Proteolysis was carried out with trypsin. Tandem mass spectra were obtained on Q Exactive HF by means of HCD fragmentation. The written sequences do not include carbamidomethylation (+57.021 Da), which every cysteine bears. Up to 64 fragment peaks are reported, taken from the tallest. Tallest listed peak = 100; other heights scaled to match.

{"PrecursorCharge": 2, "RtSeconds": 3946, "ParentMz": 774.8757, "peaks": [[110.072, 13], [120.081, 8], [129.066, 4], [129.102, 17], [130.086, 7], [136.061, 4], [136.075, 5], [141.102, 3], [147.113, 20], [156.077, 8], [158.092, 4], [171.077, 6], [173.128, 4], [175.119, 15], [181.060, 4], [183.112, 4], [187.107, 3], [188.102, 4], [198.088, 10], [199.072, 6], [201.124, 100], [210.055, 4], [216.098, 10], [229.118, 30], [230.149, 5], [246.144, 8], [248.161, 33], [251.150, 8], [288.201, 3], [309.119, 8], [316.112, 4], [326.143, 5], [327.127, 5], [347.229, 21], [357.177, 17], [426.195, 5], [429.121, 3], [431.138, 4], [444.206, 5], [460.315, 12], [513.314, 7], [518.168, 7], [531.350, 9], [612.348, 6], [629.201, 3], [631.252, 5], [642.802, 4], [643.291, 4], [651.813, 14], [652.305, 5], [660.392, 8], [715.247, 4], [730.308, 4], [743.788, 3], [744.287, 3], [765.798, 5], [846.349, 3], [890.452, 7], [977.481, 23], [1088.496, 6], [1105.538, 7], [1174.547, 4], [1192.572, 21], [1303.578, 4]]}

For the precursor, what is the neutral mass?
1547.737 Da, found by subtracting 1.00728 from the m/z and multiplying the difference by 2.

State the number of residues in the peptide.
14 amino acid residues.

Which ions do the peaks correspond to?
129.102 y1-18, 130.086 y1-17, 147.113 y1, 188.102 internal QS-28, 198.088 internal QS-18, 201.124 a2, 216.098 internal QS, 229.118 b2, 230.149 y2-18, 248.161 y2, 316.112 internal DEA, 347.229 y3, 357.177 b3, 426.195 b4-18, 431.138 internal DDEA, 444.206 b4, 460.315 y4, 531.350 y5, 651.813 y12-18^2, 652.305 y12-17^2, 660.392 y6, 890.452 y8, 977.481 y9, 1105.538 y10, 1174.547 y11-18, 1192.572 y11

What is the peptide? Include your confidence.
DIQSQSDDEALVTK 99%

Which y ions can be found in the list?
y1, y2, y3, y4, y5, y6, y8, y9, y10 and y11.

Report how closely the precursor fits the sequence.
With a calculated m/z of 774.8730, the error comes to +3.5 ppm.